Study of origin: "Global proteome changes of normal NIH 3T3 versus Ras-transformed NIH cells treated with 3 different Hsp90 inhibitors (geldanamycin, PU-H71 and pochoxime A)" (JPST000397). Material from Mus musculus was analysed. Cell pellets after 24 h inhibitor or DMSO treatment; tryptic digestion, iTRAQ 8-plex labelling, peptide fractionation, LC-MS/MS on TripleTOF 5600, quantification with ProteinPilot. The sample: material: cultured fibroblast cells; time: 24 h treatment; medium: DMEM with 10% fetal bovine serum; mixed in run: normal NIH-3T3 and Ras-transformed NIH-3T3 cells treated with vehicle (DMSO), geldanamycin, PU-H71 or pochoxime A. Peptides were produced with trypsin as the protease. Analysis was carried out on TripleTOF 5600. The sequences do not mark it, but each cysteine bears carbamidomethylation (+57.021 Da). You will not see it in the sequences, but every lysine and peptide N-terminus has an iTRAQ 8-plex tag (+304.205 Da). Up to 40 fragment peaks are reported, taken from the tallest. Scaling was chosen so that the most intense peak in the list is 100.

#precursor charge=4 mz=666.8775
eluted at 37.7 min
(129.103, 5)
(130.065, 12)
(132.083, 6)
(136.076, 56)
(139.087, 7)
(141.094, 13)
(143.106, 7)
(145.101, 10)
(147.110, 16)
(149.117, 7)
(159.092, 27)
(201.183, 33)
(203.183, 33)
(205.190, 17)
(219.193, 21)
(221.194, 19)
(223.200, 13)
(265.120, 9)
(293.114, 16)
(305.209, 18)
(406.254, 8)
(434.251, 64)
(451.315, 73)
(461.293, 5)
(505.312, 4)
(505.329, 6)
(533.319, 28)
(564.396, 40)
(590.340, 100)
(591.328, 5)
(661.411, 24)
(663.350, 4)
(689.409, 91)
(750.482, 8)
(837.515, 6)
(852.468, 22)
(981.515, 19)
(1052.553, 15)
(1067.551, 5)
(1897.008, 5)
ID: EVGVYEALKDDSWLK, almost certain, 99%
Mods: only the fixed ones; Cleavages seen: 12 of 14; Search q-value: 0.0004; Protein: Malate dehydrogenase, cytoplasmic (Mdh1, P14152); Organism: Mus musculus; Measured neutral mass: 2663.481 Da; Order not fixed by the main ion series: L8-K9
Identified fragments: 136.076 [Imm-Y], 159.092 [Imm-W], 293.114 [int YE], 305.209 [tag ion], 406.254 [a1], 434.251 [b1], 451.315 [y1], 505.329 [a2], 533.319 [b2], 564.396 [y2], 590.340 [b3], 661.411 [a4], 689.409 [b4], 750.482 [y3], 837.515 [y4], 852.468 [b5], 981.515 [b6], 1052.553 [b7], 1067.551 [y6], 1897.008 [b12-H2O]